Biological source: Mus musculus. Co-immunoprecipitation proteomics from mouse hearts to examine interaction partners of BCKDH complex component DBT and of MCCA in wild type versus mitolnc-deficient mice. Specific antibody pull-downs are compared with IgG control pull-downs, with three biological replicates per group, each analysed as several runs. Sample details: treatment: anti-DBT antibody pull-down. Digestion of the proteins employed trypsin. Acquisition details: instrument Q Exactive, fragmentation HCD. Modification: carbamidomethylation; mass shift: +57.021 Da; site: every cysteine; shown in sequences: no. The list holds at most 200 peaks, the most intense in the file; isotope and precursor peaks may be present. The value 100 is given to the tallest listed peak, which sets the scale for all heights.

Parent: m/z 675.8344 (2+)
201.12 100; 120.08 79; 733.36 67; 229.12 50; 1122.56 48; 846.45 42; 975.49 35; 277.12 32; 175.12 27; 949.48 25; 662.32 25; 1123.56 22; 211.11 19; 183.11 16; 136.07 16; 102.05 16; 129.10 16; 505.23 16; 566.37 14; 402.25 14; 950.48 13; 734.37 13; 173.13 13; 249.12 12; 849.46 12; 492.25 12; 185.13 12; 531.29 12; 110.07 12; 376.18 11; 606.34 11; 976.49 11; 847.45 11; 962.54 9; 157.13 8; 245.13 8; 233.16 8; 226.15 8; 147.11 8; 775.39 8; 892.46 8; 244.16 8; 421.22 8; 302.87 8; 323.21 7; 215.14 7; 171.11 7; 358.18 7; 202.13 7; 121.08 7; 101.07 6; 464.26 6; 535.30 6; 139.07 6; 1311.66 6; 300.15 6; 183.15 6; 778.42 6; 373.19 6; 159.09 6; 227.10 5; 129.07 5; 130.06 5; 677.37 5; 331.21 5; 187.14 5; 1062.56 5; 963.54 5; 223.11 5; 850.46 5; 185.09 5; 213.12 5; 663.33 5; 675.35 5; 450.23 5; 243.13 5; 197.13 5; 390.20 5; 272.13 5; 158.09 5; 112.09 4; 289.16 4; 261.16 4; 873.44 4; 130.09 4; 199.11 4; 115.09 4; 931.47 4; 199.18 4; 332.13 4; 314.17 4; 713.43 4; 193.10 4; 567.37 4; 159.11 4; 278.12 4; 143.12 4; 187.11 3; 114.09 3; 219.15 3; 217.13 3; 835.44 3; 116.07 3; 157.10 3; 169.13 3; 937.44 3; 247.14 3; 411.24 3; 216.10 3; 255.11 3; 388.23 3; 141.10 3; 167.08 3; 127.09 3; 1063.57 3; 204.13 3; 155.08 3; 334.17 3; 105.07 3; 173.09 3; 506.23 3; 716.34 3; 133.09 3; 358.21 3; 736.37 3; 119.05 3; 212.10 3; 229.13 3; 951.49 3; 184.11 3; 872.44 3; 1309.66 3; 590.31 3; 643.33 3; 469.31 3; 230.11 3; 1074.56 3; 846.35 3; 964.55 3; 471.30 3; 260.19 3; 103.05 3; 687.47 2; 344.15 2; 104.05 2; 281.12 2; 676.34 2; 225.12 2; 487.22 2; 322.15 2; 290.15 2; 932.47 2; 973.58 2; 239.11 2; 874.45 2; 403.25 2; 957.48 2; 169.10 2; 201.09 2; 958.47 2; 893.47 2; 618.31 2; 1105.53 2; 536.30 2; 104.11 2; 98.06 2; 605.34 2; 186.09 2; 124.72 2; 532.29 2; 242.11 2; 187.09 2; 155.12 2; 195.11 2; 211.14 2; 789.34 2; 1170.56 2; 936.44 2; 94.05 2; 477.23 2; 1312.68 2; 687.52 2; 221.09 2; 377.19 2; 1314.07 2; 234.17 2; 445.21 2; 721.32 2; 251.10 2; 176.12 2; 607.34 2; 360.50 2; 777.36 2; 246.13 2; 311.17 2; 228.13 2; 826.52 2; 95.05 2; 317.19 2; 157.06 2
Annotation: 102.05 [a1], 104.05 [M immonium], 112.09 [R-NH3 immonium], 120.08 [F immonium], 121.08 [F immonium+i], 157.13 [int IA-CO], 158.09 [y1-NH3], 175.12 [y1], 176.12 [y1+i], 185.13 [int IA], 201.12 [a2], 202.13 [a2+i], 211.11 [b2-H2O], 215.14 [int EI-CO], 219.15 [int VF-CO], 225.12 [int EI-H2O], 228.13 [int LN], 229.12 [b2], 243.13 [int EI], 247.14 [int VF], 249.12 [int FE-CO], 272.13 [y2-NH3], 277.12 [int FE], 278.12 [int FE+i], 289.16 [y2], 314.17 [int EIA], 332.13 [int AME], 358.18 [b3-H2O], 376.18 [b3], 377.19 [b3+i], 390.20 [int FEI], 402.25 [y3], 403.25 [y3+i], 445.21 [int EIAM], 477.23 [a4], 487.22 [b4-H2O], 505.23 [b4], 506.23 [b4+i], 531.29 [y4], 532.29 [y4+i], 618.31 [b5], 662.32 [y5], 663.33 [y5+i], 716.34 [y6-NH3], 733.36 [y6], 734.37 [y6+i], 846.45 [y7], 847.45 [y7+i], 957.48 [y8-H2O], 975.49 [y8], 976.49 [y8+i], 1105.53 [y9-NH3], 1122.56 [y9], 1123.56 [y9+i]
Sequence: (+42.01)-SVFEIAMELNR - 0.80
Measured neutral mass: 1349.654 Da